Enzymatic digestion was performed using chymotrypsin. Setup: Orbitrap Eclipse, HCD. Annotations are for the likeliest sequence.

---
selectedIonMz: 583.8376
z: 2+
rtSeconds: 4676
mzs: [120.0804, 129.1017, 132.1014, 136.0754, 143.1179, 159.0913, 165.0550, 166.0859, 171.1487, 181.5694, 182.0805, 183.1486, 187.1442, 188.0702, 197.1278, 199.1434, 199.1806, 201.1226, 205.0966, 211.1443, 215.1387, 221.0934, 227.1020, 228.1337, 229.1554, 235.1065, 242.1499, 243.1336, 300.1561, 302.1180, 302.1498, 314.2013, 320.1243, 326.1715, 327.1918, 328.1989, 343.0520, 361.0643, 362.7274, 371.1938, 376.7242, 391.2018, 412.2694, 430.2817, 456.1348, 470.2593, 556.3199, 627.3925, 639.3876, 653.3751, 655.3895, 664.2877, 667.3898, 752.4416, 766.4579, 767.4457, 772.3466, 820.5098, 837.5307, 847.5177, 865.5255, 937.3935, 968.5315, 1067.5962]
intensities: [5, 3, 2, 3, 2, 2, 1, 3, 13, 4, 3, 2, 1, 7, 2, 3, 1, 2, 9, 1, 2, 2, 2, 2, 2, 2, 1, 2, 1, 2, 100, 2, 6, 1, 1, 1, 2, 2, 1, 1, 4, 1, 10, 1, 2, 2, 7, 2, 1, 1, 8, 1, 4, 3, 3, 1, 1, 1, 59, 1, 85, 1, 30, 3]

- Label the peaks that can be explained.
  159.0913  Imm-W
171.1487  a_2
183.1486  int. PI-CO
197.1278  int. VP
199.1434  b_2
205.0966  y_1
211.1443  int. PI
302.1498  y_2
328.1989  b_6^2+
376.7242  b_7^2+
556.3199  b_5
627.3925  a_6
655.3895  b_6
752.4416  b_7
837.5307  a_8
847.5177  b_8-H2O
865.5255  b_8
968.5315  y_8
1067.5962  y_9

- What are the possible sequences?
  VVSNRVPIPW 99%